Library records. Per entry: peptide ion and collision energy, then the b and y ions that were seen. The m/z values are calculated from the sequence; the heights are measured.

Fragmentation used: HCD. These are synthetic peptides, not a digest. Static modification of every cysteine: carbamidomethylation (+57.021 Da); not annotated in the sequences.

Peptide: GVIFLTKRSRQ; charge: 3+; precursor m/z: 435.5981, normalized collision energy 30
147.076 [3] "y1"
157.097 [7] "b2"
270.181 [2] "b3"
388.230 [4] "y6²⁺"
444.772 [23] "y7²⁺"
501.808 [3] "b9²⁺"
518.307 [88] "y8²⁺"
574.849 [100] "y9²⁺"

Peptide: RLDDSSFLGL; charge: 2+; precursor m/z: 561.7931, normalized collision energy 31
132.102 [25] "y1"
189.123 [51] "y2"
302.207 [6] "y3"
500.246 [9] "b4"
674.310 [30] "b6"
821.379 [100] "b7"
934.463 [46] "b8"
991.484 [29] "b9"

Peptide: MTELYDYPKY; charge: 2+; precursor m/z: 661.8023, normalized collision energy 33
182.081 [3] "y1"
233.095 [27] "b2"
310.176 [26] "y2"
362.138 [21] "b3"
407.229 [100] "y3"
475.222 [6] "b4"
570.292 [33] "y4"
638.285 [1] "b5"
685.319 [23] "y5"
753.312 [2] "b6"
848.383 [36] "y6"
961.467 [26] "y7"
1090.509 [27] "y8"
1191.557 [18] "y9"